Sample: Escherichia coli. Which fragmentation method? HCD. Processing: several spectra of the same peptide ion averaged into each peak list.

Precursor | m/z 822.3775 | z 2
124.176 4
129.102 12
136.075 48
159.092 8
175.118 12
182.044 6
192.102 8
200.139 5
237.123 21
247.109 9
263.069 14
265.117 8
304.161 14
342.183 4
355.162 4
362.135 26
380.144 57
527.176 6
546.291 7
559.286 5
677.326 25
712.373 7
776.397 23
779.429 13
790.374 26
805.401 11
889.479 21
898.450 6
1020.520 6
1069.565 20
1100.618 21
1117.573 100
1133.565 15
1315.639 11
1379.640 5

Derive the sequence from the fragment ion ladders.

The uncharged mass of the precursor at m/z 822.3775 (2+) is 1642.740 Da.

Take water plus a proton (19.018) as the start and read the y series from the C-terminus:
y1 175.118: +156.100 = R
y2 304.161: +129.043 = E
y4 546.291: +242.130 = a gap consistent with E + L/I, or K + N
y5 677.326: +131.035 = M
y6 776.397: +99.071 = V
y7 889.479: +113.082 = L/I
y8 1020.520: +131.041 = M
y9 1117.573: +97.053 = P
y11 1379.640: +262.067 = a gap consistent with D + M(+15.99), or M + M
Subtracting the last y ion from MH+: 264.11 = a gap consistent with T + Y

b-ion ladder, read starting at the N-terminus, from a single proton (1.007):
b2 265.117: +264.110 = a gap consistent with T + Y
b3 380.144: +115.027 = D
b4 527.176: +147.032 = M(+15.99)

Putting the steps together: <264.110>DM[Oxidation]PMLVM<242.130>ER. This is not a full sequence. Leu and Ile weigh the same, so both are written L.

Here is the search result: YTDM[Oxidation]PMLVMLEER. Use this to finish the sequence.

264.110 Da is YT, whose residues add up to 264.111.
242.130 Da is LE, whose residues add up to 242.127.
Peptide mass: 1642.740 Da (calculated).

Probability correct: 99%
Interpreted peaks: 175.118 -> y(1); 304.161 -> y(2); 546.291 -> y(4); 677.326 -> y(5); 776.397 -> y(6); 889.479 -> y(7); 1020.520 -> y(8); 1117.573 -> y(9); 559.286 -> y(9)^2; 1379.640 -> y(11); 265.117 -> b(2); 380.144 -> b(3); 527.176 -> b(4); 1315.639 -> y(11)-64; 247.109 -> b(2)-18; 362.135 -> b(3)-18; 237.123 -> a(2); 790.374 -> precursor-64^2; 263.069 -> internal DM[Oxidation]; 342.183 -> internal PML; 136.075 -> imm Y